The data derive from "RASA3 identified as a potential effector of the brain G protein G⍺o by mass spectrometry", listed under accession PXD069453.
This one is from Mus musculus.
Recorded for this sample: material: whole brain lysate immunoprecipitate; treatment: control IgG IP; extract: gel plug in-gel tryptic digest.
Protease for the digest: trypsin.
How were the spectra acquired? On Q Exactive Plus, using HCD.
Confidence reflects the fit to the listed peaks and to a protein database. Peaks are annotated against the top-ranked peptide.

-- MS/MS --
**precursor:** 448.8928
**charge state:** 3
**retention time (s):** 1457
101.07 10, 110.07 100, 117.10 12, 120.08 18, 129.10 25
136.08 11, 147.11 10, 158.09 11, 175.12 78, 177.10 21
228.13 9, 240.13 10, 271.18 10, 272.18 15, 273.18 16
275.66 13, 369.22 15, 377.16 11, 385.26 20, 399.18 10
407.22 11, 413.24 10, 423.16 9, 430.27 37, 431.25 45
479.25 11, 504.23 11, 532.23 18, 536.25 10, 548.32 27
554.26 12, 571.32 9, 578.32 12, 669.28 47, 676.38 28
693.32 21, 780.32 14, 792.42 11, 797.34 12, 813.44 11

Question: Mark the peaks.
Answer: 110.07: immonium H | 175.12: y1 | 669.28: b5 | 676.38: y5 | 548.32: y4 | 385.26: y3 | 532.23: b4 | 780.32: b6-NH3 | 797.34: b6 | 813.44: y6 | 504.23: a4 | 136.08: immonium Y | 158.09: y1-NH3 | 407.22: y6(2+) | 377.16: b3-H2O | 399.18: b6(2+) | 271.18: y2-NH3 | 101.07: immonium Q

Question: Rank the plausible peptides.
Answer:
1. HEQHHQYPLR, 90%

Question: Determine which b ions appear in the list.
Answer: b4, b5 and b6.

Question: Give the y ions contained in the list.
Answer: y1, y3, y4, y5 and y6.